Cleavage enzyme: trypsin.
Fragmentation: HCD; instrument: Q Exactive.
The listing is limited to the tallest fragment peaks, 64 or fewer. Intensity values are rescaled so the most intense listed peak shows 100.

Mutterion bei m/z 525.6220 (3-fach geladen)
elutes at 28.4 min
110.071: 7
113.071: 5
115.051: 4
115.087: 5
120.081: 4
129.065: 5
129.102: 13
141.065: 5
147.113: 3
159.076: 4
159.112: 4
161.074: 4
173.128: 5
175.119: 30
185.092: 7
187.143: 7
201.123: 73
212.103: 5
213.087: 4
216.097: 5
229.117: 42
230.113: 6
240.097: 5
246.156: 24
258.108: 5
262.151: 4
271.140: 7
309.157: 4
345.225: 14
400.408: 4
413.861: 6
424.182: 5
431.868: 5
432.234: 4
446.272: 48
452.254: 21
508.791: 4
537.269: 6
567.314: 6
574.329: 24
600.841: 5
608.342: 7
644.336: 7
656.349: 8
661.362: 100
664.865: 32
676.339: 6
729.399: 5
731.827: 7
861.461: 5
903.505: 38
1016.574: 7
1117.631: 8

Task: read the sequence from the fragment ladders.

Precursor record: m/z 525.6220 | charge 3+ | neutral mass 1573.844 Da.

y ladder as read from the C-terminus, with water plus a proton (19.018) as the base:
y1 175.119: +156.101 = R
y2 246.156: +71.037 = A
y3 345.225: +99.069 = V
y4 446.272: +101.047 = T
y5 574.329: +128.057 = Q
y6 661.362: +87.033 = S
y? 903.505: +242.143 = perhaps E + L/I, or K + N (order unknown)
y? 1016.574: +113.069 = L/I
y? 1117.631: +101.057 = T
Intact peptide (MH+) less the final y ion: 457.22 = an unread stretch

Partial sequence: [gap 457.22]TL[gap 242.143]SQTVAR. Any L could be I.

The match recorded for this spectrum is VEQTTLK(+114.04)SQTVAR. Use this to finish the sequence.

- VEQT: calculated 457.217, observed 457.22
- K(+114.04): calculated 242.138, observed 242.143
Its calculated mass is 1573.842 Da, and the precursor gives 1573.844.

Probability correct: 99%
Identified fragments: 175.12 y1; 201.12 a2; 212.10 internal QT-18; 216.10 internal SQ; 229.12 b2; 230.11 internal QT; 240.10 internal EQ-18; 246.16 y2; 258.11 internal EQ; 345.23 y3; 446.27 y4; 452.25 y7^2+; 508.79 y8^2+; 574.33 y5; 600.84 y10-18^2+; 644.34 y6-17; 656.35 b11-18^2+; 661.36 y6; 664.87 y11-18^2+; 903.51 y7; 1016.57 y8; 1117.63 y9